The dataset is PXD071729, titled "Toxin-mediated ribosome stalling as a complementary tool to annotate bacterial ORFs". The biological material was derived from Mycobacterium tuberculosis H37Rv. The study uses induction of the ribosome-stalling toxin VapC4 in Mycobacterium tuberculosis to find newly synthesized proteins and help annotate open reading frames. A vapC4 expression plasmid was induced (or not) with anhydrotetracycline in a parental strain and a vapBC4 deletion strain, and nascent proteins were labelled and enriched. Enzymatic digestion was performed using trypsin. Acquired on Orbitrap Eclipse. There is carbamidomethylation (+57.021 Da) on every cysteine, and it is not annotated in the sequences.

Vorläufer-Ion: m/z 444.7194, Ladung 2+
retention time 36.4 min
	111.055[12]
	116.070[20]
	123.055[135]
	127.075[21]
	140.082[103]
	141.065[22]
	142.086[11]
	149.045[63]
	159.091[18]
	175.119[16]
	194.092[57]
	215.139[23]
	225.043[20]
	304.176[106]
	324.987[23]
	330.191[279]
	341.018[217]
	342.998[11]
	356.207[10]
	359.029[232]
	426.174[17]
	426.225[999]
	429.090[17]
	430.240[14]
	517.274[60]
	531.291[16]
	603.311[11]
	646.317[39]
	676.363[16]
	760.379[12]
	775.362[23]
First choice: GAGWSSAPR (confidence 90%)
Modifications: none
Molecular formula: C38H57N13O12
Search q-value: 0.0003
Protein: Possible epoxide hydrolase EphF (Epoxide hydratase) (Arene-oxide hydratase) (ephF, P96811)
Protein's organism: Mycobacterium tuberculosis
Observed mass: 887.424 Da
Residues whose order the peaks leave open: G1-A2, G3-W4, S6-P8
Peaks accounted for: 111.055 b2-H2O; 159.091 W immonium; 175.119 y1; 430.240 y4; 517.274 y5; 760.379 y7